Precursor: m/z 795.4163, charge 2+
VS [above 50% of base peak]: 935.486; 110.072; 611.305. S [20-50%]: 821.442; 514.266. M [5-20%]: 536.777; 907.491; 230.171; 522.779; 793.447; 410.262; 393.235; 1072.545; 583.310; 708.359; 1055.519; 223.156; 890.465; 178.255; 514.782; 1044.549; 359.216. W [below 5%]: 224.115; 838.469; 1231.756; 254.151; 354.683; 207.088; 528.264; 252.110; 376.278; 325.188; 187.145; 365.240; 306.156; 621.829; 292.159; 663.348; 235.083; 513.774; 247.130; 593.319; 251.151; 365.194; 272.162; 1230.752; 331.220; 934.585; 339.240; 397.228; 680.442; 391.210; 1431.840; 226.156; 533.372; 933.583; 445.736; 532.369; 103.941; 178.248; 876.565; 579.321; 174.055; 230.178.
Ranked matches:
1) [TMT6plex]-YW[Dioxidation]PLNHIGTID: 90%
Mods: a TMT 6/10/11-plex tag on the N-terminus and dioxidation on W2
Error: +5.8 ppm
Intensity explained: 73%
Backbone bonds with an ion: 9 of 10
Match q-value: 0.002
Organism: Desulfitobacterium hafniense
Neutral mass: 1588.818 Da
Identified fragments:
110.072  H immonium
223.156  int. HI-28
224.115  int. NH-28
230.171  intact tag
247.130  y2
251.151  int. HI
252.110  int. NH
254.151  int. IGT-18
272.162  int. IGT
325.188  int. PLN
365.194  int. LNH
365.240  a1
393.235  b1
528.264  b6-17^2
536.777  b6^2
583.310  a2
593.319  b7^2
611.305  b2
621.829  b8^2
663.348  b9-18^2
708.359  b3
793.447  a4
821.442  b4
907.491  a5
935.486  b5
1044.549  a6
1055.519  b6-17
1072.545  b6

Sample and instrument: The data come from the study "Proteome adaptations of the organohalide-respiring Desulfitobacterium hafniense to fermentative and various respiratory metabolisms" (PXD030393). The sample material stems from Desulfitobacterium hafniense DCB-2. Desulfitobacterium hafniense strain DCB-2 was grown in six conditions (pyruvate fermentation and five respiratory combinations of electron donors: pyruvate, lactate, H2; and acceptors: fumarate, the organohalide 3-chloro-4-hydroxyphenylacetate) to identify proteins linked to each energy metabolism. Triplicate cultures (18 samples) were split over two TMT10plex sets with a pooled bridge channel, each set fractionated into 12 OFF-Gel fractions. Digestion enzyme: trypsin. Spectra from Orbitrap Fusion Lumos, fragmentation method HCD.